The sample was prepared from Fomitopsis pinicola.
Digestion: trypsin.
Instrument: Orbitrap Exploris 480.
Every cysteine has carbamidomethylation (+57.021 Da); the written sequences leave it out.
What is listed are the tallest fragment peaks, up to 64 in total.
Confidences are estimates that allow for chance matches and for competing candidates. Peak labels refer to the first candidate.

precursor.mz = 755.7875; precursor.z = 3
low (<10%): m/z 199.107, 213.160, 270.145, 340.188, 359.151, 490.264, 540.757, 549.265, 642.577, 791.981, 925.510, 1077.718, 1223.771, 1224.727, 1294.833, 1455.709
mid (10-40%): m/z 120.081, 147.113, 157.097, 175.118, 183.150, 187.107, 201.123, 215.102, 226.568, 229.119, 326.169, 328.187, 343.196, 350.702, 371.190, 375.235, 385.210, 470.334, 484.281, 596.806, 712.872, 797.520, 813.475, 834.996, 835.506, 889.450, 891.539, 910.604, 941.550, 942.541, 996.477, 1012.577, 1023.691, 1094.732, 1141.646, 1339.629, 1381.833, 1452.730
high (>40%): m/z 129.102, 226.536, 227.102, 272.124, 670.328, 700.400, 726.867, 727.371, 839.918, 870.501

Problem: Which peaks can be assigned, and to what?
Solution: 147.113 [y1]; 470.334 [y4]; 797.520 [y7]; 910.604 [y8]; 1023.691 [y9]; 1094.732 [y10]; 1223.771 [y11]; 1381.833 [y13]; 834.996 [y16(2+)]; 891.539 [y17(2+)]; 157.097 [b2]; 272.124 [b3]; 371.190 [b4]; 484.281 [b5]; 1077.718 [y10-NH3]; 129.102 [a2]; 343.196 [a4]; 328.187 [int DVL]; 385.210 [int AEAI]

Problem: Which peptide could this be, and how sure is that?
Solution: GVDVLLSSISAEAILAQKPILK
Probability: 99%

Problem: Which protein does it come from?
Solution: NAD-binding protein (FOMPIDRAFT_135765, S8E9E2, Fomitopsis schrenkii), residues 76 to 97.

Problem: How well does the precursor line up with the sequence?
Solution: The deviation from the calculated m/z of 755.7858 is +2.3 ppm.

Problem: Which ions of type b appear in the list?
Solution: b2, b3, b4 and b5.